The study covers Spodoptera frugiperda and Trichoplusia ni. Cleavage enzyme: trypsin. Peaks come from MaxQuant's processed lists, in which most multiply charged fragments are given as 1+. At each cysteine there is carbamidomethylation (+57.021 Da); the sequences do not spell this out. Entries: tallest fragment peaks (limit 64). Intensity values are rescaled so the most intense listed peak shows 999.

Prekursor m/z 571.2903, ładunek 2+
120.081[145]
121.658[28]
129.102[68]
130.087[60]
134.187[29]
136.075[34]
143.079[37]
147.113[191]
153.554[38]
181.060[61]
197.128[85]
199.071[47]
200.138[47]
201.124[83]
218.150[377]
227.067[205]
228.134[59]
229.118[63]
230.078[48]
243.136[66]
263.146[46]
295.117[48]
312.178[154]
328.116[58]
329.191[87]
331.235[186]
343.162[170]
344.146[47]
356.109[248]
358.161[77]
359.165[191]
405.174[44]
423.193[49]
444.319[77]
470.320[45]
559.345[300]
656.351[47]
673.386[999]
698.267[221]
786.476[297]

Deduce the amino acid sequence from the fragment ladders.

The precursor at m/z 571.2903 with charge 2+ has a neutral mass of 1140.566 Da.

The y ions, taken from the C-terminus, build up from water plus a proton (19.018):
y1 147.113: +128.095 = K
y2 218.150: +71.037 = A
y3 331.235: +113.085 = L/I
y4 444.319: +113.084 = L/I
y5 559.345: +115.026 = D
y6 673.386: +114.041 = N
y7 786.476: +113.090 = L/I
From: last y ion; to: whole peptide (MH+); difference: 355.10 = unidentified residues

Here is the b series, read from the N-terminus and starting from a proton (1.007):
b ion 227.067: +226.060 = unidentified residues
b ion 356.109: +129.042 = E
b ion 698.267: +342.158 = unidentified residues

Result: {226.060}ELNDLLAK, incomplete where a mass is shown. Leu and Ile weigh the same, so both are written L.

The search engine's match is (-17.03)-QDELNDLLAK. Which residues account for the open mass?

(-17.03)-QD weighs 226.059, for the gap of 226.060.
The peptide's calculated mass is 1140.566 Da.

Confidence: 99%
Annotation:
673.386  y6
218.150  y2
559.345  y5
786.476  y7
356.109  b3
698.267  b6
227.067  b2
147.113  y1
331.235  y3
343.162  int(LND)
201.124  y2-17
444.319  y4
358.161  int(DEL)
129.102  y1-18
243.136  int(EL)
229.118  int(DL)
130.087  y1-17
228.134  int(LN)
328.116  a3
230.078  int(ND)
199.071  a2
200.138  y2-18